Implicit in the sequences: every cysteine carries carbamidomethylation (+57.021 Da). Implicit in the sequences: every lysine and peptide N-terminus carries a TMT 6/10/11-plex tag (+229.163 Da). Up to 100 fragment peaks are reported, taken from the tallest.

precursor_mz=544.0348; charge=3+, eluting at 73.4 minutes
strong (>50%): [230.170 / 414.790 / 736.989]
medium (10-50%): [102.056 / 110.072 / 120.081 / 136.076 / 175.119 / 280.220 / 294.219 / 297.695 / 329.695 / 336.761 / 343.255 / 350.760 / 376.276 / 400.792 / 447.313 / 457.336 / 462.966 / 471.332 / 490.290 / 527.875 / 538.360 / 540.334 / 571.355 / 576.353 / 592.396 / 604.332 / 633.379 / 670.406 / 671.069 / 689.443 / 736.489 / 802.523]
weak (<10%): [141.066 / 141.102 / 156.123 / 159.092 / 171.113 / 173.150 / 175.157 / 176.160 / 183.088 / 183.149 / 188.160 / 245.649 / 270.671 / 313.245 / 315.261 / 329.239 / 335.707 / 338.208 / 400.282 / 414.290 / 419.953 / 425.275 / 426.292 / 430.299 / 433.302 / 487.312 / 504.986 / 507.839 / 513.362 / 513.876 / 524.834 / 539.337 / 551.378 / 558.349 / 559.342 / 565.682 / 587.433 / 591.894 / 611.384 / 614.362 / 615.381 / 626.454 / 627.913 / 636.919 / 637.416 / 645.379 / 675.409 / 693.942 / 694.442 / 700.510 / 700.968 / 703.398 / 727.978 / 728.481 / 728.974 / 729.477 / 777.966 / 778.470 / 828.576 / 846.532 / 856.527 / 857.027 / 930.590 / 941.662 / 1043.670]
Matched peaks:
376.276 y1
447.313 y2
576.353 y3
689.443 y4
802.523 y5
930.590 y6
1043.670 y7
587.433 b1
294.219 b1++
700.510 b2
350.760 b2++
828.576 b3
414.790 b3++
941.662 b4
471.332 b4++
527.875 b5++
592.396 b6++
627.913 b7++
558.349 y3-H2O
538.360 prec-NH3+++
102.056 E immonium
230.170 tag ion
Ranked matches:
1. KIQLLEAK - 0.99
Modified residues: only the fixed ones; Elemental formula: C67[13C]12H139N14[15N]3O18; Monoisotopic mass: 1629.0798 Da; Intensity explained: 39%; Source protein: Protein polybromo-1 (Pbrm1, Q8BSQ9); Protein's organism: Mus musculus; Residues whose order the peaks leave open: none

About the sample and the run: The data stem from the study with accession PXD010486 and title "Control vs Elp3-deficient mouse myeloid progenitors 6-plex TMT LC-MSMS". Biological source: Mus musculus. The sample: material: bone marrow myeloid progenitor cells (Lineage- Sca1- Kit+); genotypes mixed: control (Elp3 floxed) and Elp3-deficient (Elp3 floxed vav-iCre), 3 each. Proteins were cut into peptides with trypsin. Acquired on Q Exactive.